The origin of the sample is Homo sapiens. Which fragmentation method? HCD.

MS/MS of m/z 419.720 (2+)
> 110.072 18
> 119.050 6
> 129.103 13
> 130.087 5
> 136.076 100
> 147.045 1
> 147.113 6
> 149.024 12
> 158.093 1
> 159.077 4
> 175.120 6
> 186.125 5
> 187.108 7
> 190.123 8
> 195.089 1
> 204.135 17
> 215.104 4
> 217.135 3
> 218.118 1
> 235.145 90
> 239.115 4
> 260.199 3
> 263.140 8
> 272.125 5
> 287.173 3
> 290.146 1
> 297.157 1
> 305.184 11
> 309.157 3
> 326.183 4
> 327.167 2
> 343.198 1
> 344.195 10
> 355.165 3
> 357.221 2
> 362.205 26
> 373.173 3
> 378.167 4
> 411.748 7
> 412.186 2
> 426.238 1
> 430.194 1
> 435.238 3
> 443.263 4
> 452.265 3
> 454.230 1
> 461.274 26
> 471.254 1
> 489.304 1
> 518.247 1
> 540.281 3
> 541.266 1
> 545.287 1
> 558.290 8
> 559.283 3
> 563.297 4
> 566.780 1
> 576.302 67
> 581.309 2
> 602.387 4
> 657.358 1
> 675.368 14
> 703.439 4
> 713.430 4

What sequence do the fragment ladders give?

A precursor at m/z 419.720 with charge 2+ means a neutral mass of 837.425 Da.

y fragments, read from the C-terminus, starting with one water and one proton (19.018):
y1 147.113: +128.095 = K
y2 204.135: +57.022 = G
y3 305.184: +101.049 = T
y4 362.205: +57.021 = G
y5 461.274: +99.069 = V
y6 576.302: +115.028 = D
y7 675.368: +99.066 = V
From the final y ion to the full peptide (MH+): 163.06 = Y

b ladder (N-terminus first), start = proton (1.007):
b2 263.140: +262.133 = a gap, perhaps V + Y
b3 378.167: +115.027 = D

YVDVGTGK, calculated mass 837.423 Da, is the peptide that was matched.

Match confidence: confident, 99%
Ion assignments: {"129.103": "y1-H2O", "130.087": "y1-NH3", "136.076": "Y immonium", "147.113": "y1", "159.077": "int. GT", "186.125": "y2-H2O", "187.108": "y2-NH3", "204.135": "y2", "215.104": "int. VD", "235.145": "a2", "263.140": "b2", "272.125": "int. DVG", "287.173": "y3-H2O", "305.184": "y3", "344.195": "y4-H2O", "362.205": "y4", "373.173": "int. DVGT", "378.167": "b3", "443.263": "y5-H2O", "461.274": "y5", "558.290": "y6-H2O", "576.302": "y6", "657.358": "y7-H2O", "675.368": "y7"}